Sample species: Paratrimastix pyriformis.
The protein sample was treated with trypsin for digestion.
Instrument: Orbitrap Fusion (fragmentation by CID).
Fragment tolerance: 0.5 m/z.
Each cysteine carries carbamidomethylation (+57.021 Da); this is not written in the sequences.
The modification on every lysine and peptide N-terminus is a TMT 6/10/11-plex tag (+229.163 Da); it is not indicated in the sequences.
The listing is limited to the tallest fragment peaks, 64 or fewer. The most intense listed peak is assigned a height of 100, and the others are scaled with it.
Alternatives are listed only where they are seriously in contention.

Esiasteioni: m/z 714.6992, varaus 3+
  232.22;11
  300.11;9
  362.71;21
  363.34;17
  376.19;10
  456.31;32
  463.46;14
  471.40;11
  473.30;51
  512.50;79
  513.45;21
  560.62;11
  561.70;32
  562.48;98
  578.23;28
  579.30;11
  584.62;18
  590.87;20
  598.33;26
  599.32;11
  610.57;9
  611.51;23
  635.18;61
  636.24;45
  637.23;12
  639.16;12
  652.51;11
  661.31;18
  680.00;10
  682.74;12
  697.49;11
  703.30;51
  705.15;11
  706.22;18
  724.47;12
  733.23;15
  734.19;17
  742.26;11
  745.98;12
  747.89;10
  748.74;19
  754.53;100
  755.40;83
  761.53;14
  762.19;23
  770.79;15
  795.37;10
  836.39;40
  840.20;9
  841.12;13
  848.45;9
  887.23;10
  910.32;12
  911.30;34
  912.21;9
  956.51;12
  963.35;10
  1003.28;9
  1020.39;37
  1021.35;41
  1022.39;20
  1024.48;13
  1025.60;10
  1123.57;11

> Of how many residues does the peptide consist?
19 residues long.

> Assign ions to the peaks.
232.22 = y2 | 512.50 = b3 or b8++ | 560.62 = y11++ | 561.70 = b9++ | 578.23 = y5 | 579.30 = y5 M+1 | 611.51 = b4 | 635.18 = y6 | 705.15 = b12++ | 724.47 = b5 | 734.19 = y7 | 754.53 = b13++ | 795.37 = b6 | 848.45 = y8 | 910.32 = b7 | 963.35 = y9 | 1020.39 = y10

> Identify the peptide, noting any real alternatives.
NPAVIADLVGDNVGDCAGR
Confidence: firm, 99%

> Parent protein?
H(+)-exporting diphosphatase (PAPYR_2954, A0ABQ8UNG3), residues 238 to 256.

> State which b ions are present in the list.
b4, b5, b6, b7, b9, b12 and b13.

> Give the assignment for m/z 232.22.
m/z: 232.22 | Ion: y2 | Description: the last 2 residues (GR), charge 1+